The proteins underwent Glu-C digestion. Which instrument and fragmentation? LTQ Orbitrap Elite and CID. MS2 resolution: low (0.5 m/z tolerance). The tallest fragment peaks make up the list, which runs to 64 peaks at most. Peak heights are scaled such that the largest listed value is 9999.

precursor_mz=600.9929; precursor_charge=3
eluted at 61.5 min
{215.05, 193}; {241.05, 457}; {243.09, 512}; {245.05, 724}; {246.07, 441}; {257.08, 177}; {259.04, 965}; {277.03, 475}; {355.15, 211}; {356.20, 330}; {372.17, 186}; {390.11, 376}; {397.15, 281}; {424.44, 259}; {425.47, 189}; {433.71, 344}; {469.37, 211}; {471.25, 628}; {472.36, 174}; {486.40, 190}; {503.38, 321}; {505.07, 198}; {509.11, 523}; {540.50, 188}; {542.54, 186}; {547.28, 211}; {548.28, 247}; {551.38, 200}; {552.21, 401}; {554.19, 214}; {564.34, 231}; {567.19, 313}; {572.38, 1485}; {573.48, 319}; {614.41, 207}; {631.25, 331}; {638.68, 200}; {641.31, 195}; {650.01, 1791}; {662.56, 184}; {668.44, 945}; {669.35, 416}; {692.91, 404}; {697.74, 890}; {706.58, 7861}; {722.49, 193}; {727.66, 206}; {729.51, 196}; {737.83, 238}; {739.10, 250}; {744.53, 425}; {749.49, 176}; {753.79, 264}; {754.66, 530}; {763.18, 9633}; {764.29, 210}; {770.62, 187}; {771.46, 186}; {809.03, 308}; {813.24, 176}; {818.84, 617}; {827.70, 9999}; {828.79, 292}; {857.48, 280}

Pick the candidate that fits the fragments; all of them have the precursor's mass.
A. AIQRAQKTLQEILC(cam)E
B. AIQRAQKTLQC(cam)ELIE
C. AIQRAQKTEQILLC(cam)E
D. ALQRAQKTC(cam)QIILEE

D. b and y ions that find a matching peak: 8 for A, 11 for B, 8 for C and 14 for D.

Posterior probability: 99%
Matched peaks: 259.04 y2-H2O, 277.03 y2, 469.37 b4, 650.01 b11^2, 668.44 b6, 669.35 b6 M+1, 697.74 b12-H2O^2 or b12-NH3^2, 706.58 b12^2, 744.53 y6, 763.18 b13^2, 809.03 y13^2, 827.70 b14^2